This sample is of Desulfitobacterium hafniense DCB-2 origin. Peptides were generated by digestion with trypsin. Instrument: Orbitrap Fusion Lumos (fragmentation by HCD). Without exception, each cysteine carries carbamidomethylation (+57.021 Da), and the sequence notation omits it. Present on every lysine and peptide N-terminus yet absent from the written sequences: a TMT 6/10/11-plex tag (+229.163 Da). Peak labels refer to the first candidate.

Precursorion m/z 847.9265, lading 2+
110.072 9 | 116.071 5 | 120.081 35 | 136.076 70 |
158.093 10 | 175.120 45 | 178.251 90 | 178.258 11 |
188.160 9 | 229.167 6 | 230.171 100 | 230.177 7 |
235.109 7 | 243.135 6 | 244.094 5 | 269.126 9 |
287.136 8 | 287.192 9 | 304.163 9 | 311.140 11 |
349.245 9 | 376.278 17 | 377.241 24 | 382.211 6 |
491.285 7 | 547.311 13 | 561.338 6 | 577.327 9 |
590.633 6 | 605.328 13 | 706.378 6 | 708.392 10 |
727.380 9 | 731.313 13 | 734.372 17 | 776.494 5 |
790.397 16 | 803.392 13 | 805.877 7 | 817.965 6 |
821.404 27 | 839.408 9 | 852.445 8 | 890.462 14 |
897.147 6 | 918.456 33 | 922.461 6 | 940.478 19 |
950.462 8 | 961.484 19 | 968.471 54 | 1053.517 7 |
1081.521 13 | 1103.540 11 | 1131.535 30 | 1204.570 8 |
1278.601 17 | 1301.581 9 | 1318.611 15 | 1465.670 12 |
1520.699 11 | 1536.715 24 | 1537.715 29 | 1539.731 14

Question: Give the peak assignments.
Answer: 230.171 [tag ion] | 136.076 [imm(Y)] | 968.471 [b6] | 175.120 [y1] | 120.081 [imm(F)] | 1131.535 [b7] | 821.404 [b5] | 377.241 [b1] | 940.478 [a6] | 961.484 [y7] | 734.372 [b4] | 1278.601 [b8] | 1318.611 [y10] | 803.392 [b5-H2O] | 605.328 [b3] | 1103.540 [a7] | 311.140 [int. FY] | 158.093 [y1-NH3] | 1301.581 [y10-NH3] | 349.245 [a1] | 839.408 [p-NH3++] | 304.163 [y2] | 577.327 [a3] | 727.380 [y5] | 287.136 [y2-NH3] | 1204.570 [y9] | 950.462 [b6-H2O] | 235.109 [int. SF] | 491.285 [b2] | 243.135 [int. IE] | 706.378 [a4] | 244.094 [int. NE]

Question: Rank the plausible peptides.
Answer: FNNESFYFIER (0.99)